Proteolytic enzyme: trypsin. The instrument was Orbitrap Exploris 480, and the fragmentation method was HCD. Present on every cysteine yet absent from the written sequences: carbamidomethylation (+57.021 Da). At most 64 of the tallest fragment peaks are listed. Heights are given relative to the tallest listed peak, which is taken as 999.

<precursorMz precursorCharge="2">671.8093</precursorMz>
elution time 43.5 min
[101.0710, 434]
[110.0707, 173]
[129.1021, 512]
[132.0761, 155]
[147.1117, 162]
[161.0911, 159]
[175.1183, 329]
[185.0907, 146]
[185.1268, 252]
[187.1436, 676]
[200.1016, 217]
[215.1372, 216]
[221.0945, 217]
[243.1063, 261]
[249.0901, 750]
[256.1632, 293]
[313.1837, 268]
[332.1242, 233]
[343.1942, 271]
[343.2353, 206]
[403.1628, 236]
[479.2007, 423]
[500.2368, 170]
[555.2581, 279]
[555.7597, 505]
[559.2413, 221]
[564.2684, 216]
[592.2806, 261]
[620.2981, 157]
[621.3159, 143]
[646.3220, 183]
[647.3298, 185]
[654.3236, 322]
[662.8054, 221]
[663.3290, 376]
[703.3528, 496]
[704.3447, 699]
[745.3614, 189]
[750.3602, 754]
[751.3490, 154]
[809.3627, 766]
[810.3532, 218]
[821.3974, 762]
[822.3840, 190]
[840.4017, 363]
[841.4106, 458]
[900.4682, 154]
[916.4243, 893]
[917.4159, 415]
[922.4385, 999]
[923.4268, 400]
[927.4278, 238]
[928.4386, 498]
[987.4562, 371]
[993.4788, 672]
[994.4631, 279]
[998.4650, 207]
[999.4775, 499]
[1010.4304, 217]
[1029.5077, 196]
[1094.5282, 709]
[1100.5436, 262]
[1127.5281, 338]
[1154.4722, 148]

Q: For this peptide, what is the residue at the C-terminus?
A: Arginine, i.e. R.

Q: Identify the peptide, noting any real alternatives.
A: M[Oxidation]TTATASAISGCR
Confidence in the match: 0.99
Alternatives: none

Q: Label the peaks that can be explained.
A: y1 = 175.12 | b2-CH4SO = 185.09 | a2 = 221.09 | b2 = 249.09 | b3-H2O = 332.12 | b4-H2O = 403.16 | y4 = 479.20 | y5 = 592.28 | precursor-H2O²⁺ = 662.81 | y6 = 663.33 | y7 = 750.36 | y8 = 821.40 | y9 = 922.44 | y10 = 993.48 | y11 = 1094.53

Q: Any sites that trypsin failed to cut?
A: Missed cleavages: none.

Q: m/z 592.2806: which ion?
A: m/z 592.2806 is assigned as y5, that is, the last 5 residues (ISGCR), charge 1+.